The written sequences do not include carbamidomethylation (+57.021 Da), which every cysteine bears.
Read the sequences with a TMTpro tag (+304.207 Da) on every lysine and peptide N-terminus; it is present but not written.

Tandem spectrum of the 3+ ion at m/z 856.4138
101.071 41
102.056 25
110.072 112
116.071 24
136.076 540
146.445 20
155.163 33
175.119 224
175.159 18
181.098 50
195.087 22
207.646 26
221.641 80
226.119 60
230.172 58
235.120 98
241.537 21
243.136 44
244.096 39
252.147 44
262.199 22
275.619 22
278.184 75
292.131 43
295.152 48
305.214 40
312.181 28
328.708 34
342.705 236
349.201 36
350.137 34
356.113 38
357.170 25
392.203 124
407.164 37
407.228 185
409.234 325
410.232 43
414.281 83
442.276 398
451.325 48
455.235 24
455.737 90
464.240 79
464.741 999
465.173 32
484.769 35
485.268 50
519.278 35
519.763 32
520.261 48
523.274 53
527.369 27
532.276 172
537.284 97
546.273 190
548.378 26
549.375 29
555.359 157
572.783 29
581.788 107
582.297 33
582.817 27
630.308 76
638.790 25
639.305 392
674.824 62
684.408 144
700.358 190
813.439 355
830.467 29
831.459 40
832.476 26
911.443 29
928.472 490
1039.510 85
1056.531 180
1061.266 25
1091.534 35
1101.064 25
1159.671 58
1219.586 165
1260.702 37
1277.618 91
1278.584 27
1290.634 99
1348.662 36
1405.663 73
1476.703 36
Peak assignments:
101.071  immonium Q
102.056  immonium E
110.072  immonium H
136.076  immonium Y
175.119  y1
221.641  b1(2+)
226.119  int. QP
235.120  int. PH
243.136  int. LE
244.096  int. QD
278.184  b2(2+)
292.131  int. YQ
295.152  y2-NH3
305.214  cleaved tag
312.181  y2
342.705  b3(2+)
350.137  int. DYA
392.203  y3-NH3
407.228  b4(2+)
409.234  y3
414.281  a1
442.276  b1
455.737  b5-H2O(2+)
464.741  b5(2+)
519.278  y4-H2O
519.763  y8-H2O(2+)
520.261  y4-NH3
527.369  a2
537.284  y4
546.273  b6(2+)
555.359  b2
572.783  b7-H2O(2+)
581.788  b7(2+)
630.308  b8-H2O(2+)
639.305  b8(2+)
674.824  b9(2+)
684.408  b3
700.358  y5
813.439  b4
911.443  y7-NH3
928.472  b5
1039.510  y8-NH3
1056.531  y8
1091.534  b6
1219.586  y9
1277.618  b8
1290.634  y10
1348.662  b9
1405.663  y11
1476.703  y12
Peptide: HLEEDYADAYQDLYQPHR
Confidence: very strong, 99%
Mods: only the fixed ones | Elemental formula: C108[13C]7H164N28[15N]2O37 | Error: +5.7 ppm | Share of listed intensity explained: 83% | Bonds covered: 15 of 17 | Source protein: Voltage-dependent L-type calcium channel subunit beta-3 (Cacnb3, P54285) | Residues: 424-441

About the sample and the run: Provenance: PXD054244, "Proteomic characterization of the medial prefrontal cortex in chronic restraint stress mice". This sample is of Mus musculus origin. Recorded for this sample: material: medial prefrontal cortex. Proteins were subjected to digestion with trypsin. The mass spectrometer used for acquisition was Orbitrap Fusion Lumos.